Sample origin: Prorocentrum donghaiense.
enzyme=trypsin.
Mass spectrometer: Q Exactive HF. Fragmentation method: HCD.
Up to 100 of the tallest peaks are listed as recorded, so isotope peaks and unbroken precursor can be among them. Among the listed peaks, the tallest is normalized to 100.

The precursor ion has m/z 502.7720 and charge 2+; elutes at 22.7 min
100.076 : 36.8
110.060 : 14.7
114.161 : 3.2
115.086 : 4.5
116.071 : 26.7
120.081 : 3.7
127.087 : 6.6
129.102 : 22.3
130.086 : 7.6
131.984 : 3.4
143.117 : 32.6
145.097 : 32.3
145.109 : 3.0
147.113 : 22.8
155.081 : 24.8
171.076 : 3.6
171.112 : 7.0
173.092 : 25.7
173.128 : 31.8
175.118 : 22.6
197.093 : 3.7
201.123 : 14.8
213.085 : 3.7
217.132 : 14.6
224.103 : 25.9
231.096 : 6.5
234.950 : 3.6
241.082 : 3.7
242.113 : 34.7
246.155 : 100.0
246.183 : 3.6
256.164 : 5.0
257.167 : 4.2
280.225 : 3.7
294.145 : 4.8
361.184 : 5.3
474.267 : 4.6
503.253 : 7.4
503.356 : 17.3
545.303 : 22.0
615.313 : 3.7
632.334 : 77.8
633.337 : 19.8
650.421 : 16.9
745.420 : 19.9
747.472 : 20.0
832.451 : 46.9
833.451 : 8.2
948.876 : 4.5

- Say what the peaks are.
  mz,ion
175.118,y1+
246.155,y2+
361.184,y3+
474.267,y4+
545.303,y5+
632.334,y6+
745.420,y7+
832.451,y8+
173.092,b2+
615.313,y6-NH3+
155.081,b2-H2O+
242.113,b3-H2O+
145.097,a2+
173.128,SL-CO internal
201.123,SL internal
633.337,y6+ isotope
833.451,y8+ isotope

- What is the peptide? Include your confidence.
  ATSLSALDAR
Probability: 0.99

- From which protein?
  Phosphoribulokinase (PCOR1329_LOCUS57374, A0ABN9VHB7, Prorocentrum cordatum), residues 216 to 225; the same sequence is also encoded elsewhere (other genes: 6).

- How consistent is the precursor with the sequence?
  Referenced to the computed m/z of 502.7722, the error is -0.4 ppm.